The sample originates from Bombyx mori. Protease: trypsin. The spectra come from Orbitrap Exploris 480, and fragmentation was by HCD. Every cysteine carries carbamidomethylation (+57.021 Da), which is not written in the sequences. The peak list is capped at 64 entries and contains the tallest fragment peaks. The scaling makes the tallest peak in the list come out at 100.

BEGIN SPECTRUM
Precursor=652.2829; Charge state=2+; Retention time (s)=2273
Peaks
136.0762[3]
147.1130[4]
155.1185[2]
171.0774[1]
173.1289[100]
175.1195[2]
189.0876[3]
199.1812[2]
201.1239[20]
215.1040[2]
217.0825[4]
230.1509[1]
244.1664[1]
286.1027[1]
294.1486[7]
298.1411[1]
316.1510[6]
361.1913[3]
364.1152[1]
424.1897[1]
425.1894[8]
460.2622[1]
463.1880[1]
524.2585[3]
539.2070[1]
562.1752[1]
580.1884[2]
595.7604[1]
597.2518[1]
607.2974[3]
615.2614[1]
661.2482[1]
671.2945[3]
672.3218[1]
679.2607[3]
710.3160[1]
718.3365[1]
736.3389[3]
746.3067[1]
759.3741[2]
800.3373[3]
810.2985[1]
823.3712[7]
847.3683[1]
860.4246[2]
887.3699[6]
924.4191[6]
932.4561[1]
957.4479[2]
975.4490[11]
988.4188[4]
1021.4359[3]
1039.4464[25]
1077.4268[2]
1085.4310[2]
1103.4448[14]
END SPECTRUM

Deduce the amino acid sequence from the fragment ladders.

Precursor m/z 652.2829, charge 2+, neutral mass 1302.551 Da.

y series, read from the C-terminus, starting from water plus a proton (19.018):
y1 147.1130: +128.0952 = K
y2 294.1486: +147.0356 = M(+15.99)
y3 425.1894: +131.0408 = M
y4 524.2585: +99.0691 = V
y5 671.2945: +147.0360 = M(+15.99)
y6 800.3373: +129.0428 = E
y7 887.3699: +87.0326 = S
y8 988.4188: +101.0489 = T
y9 1103.4448: +115.0260 = D
Subtract the last y ion from the whole peptide (MH+): 200.11 = a gap, perhaps L/I + S, or T + V

b ladder (N-terminus first), start = proton (1.007):
b2 201.1239: +200.1166 = a gap, perhaps L/I + S, or T + V
b3 316.1510: +115.0271 = D

So far the sequence reads [200.1166]DTSEM(+15.99)VMM(+15.99)K, with masses in place of the unread parts.

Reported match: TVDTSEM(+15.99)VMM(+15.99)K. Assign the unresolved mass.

200.1166: TV, 200.116 by calculation
Total: 1302.551 Da calculated, 1302.551 Da from the precursor.

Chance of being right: 0.95
Identified fragments:
147.11 y1
171.08 internal-TS-18
173.13 a2
189.09 internal-TS
201.12 b2
215.10 internal-VD
217.08 internal-DT
230.15 y2-64
294.15 y2
298.14 b3-18
316.15 b3
361.19 y3-64
364.12 internal-SEM(+15.99)
425.19 y3
460.26 y4-64
463.19 internal-SEM(+15.99)V
524.26 y4
607.30 y5-64
615.26 b6-18
671.29 y5
736.34 y6-64
800.34 y6
823.37 y7-64
887.37 y7
924.42 y8-64
988.42 y8
1039.45 y9-64
1085.43 y9-18
1103.44 y9